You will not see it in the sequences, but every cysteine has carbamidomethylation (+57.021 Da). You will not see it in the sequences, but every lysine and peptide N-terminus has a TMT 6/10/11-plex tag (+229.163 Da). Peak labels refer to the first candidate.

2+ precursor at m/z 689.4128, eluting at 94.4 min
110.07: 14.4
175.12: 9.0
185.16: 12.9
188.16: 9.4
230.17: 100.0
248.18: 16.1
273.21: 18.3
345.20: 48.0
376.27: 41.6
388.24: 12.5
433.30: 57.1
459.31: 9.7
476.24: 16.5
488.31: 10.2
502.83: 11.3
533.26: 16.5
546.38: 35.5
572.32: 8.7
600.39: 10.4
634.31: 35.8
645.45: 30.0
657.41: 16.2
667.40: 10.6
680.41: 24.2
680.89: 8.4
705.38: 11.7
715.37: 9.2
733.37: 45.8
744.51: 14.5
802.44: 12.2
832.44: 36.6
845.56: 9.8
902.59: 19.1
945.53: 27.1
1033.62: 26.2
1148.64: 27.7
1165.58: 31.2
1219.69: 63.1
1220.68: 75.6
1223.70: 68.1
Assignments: 230.17 is cleaved tag, 345.20 is b(1), 376.27 is y(1), 433.30 is y(2), 476.24 is b(2), 533.26 is b(3), 546.38 is y(3), 634.31 is b(4), 645.45 is y(4), 680.41 is parent-H2O^2+, 705.38 is a(5), 715.37 is b(5)-H2O, 733.37 is b(5), 744.51 is y(5), 832.44 is b(6), 845.56 is y(6), 902.59 is y(7), 945.53 is b(7), 1033.62 is y(8)
Proposed peptide: DMGTVVLGK
Est. probability: 0.99
Mods: only the fixed ones | Calculated mass: 1376.8103 Da | Mass error: +0.5 ppm | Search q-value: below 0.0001

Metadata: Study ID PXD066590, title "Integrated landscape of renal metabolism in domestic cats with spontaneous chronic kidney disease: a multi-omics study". Taxon: Felis catus. Experimental condition: material: kidney cortex. Protease: trypsin. MS used: Orbitrap Fusion Lumos.